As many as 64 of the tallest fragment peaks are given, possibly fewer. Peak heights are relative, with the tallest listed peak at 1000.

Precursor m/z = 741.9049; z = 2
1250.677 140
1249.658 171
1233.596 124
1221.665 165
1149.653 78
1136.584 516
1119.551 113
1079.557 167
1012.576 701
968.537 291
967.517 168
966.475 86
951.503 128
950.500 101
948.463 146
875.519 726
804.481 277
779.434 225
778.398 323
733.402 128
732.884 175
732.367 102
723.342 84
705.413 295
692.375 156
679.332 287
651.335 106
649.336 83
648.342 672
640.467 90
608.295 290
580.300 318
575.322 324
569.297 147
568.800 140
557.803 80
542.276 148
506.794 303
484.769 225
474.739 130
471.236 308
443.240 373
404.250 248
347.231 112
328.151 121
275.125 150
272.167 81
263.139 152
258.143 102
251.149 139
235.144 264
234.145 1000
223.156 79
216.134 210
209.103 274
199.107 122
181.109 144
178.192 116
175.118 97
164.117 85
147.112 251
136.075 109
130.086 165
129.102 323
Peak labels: y1 +K = 147.11; y2 +S = 234.15; y3 +I = 347.23; y4 +G = 404.25; y7 +STL = 705.41; y8 +V = 804.48; y9 +A = 875.52; y10 +H = 1012.58; y10 2+ = 506.79; y11 2+ +H = 575.32; y13 2+ +YA = 692.38; b2 +VY = 263.14; b4 +AH = 471.24; b5 +H = 608.30; b6 +A = 679.33; b7 +V = 778.40; b9 +ST = 966.48; b10 +L = 1079.56; b11 +G = 1136.58; b11 2+ = 568.80; b12 +I = 1249.66; y1-H2O = 129.10; y1-NH3 = 130.09; y2-H2O = 216.13; b9-H2O = 948.46; b9-H2O 2+ = 474.74; a2 = 235.14; a4 = 443.24; a5 = 580.30; a6 = 651.34; a12 = 1221.67; precursor-NH3 2+ = 733.40; int. AH-CO = 181.11; int. AH = 209.10; int. AVS = 258.14; int. HH = 275.13; immonium Y = 136.08; b11 2+ M+1 = 569.30
ID: VYAHHAVSTLGISK (firm)
Mods: none; Formula: C67H107N19O19; Precursor error: -2.6 ppm; Explained intensity: 72%; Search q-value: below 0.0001; Source protein: Inactive hydroxysteroid dehydrogenase-like protein 1 (HSDL1, Q3SXM5); Residues: 274-287; Taxon: Homo sapiens; Residues whose order the peaks leave open: S8-T9

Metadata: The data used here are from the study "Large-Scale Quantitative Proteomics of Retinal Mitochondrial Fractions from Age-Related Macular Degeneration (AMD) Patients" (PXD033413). Taxon: Homo sapiens. Protein digestion was performed with trypsin. The instrument used was Orbitrap Fusion Lumos.